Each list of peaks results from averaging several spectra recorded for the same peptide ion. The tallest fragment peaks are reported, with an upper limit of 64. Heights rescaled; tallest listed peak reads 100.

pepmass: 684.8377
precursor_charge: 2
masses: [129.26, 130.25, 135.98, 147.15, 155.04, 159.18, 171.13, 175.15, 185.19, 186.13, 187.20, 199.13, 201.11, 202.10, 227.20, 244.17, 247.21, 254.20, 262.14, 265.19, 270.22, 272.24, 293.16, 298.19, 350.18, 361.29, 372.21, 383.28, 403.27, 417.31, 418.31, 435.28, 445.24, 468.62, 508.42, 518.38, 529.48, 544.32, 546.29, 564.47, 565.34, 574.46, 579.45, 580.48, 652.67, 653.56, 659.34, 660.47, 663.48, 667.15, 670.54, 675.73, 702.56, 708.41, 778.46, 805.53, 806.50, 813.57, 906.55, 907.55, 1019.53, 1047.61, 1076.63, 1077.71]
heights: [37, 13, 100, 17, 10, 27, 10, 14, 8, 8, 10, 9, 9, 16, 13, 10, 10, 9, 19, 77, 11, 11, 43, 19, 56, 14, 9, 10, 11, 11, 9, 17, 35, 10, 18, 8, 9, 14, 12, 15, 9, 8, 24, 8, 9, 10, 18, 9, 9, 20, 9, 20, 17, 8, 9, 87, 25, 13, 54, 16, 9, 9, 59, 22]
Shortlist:
* YEGLTPEAFVDK, probability 99%
Calculated monoisotopic mass: 1367.6609 Da
Intensity explained: 55%
Order not shown by the fragments: Y1-E2
Peak identities: 129.26: y1-H2O, 147.15: y1, 244.17: y2-H2O, 262.14: y2, 265.19: a2, 293.16: b2, 350.18: b3, 361.29: y3, 403.27: y7²⁺, 435.28: a4, 445.24: b4-H2O, 508.42: y4, 546.29: b5-H2O, 564.47: b5, 579.45: y5, 580.48: y5 13C, 708.41: y6, 805.53: y7, 806.50: y7 13C, 906.55: y8, 907.55: y8 13C, 1019.53: y9, 1076.63: y10, 1077.71: y10 13C

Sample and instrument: Origin (species): Zea mays. Which fragmentation method? HCD. Fragment masses are of low resolution, good to about 0.5 m/z.